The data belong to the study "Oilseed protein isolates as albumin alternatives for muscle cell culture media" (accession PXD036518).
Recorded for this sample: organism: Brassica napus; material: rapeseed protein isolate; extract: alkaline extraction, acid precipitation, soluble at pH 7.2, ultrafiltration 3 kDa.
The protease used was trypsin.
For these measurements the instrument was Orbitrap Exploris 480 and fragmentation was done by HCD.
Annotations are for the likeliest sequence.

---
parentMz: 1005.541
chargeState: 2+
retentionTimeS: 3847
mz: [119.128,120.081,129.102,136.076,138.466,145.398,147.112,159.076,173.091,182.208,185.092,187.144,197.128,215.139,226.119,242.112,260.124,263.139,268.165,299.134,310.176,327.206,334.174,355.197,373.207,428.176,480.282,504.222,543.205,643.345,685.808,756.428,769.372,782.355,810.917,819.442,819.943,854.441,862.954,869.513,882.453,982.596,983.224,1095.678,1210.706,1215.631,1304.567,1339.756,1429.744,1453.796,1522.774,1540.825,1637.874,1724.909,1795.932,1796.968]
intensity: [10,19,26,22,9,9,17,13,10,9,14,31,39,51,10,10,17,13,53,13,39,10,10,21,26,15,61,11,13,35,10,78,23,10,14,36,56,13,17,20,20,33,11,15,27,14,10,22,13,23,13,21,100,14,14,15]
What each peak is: {"129.10": "y1-H2O", "136.08": "imm(Y)", "147.11": "y1", "159.08": "int. AS", "173.09": "int. TA", "185.09": "int. SP", "187.14": "a2", "197.13": "b2-H2O", "215.14": "b2", "242.11": "int. TAS-H2O", "260.12": "int. TAS", "268.17": "b3-H2O", "299.13": "int. PSN", "310.18": "y2", "334.17": "int. LYG", "355.20": "b4-H2O", "373.21": "b4", "428.18": "int. PSNE", "480.28": "y4", "543.21": "int. PSNED", "643.35": "y5", "756.43": "y6", "819.44": "y14²⁺", "819.94": "y14²⁺ iso1", "854.44": "y15-NH3²⁺", "862.95": "y15²⁺", "869.51": "y7", "982.60": "y8", "1095.68": "y9", "1210.71": "y10", "1339.76": "y11", "1453.80": "y12", "1540.83": "y13", "1637.87": "y14", "1724.91": "y15", "1795.93": "y16"}
Top hit: LTASPSNEDLLILYGLYK [0.99]
Cleavages seen: 15 of 17 | Observed mass: 2009.067 Da | Residues whose order the peaks leave open: L1-T2, G15-L16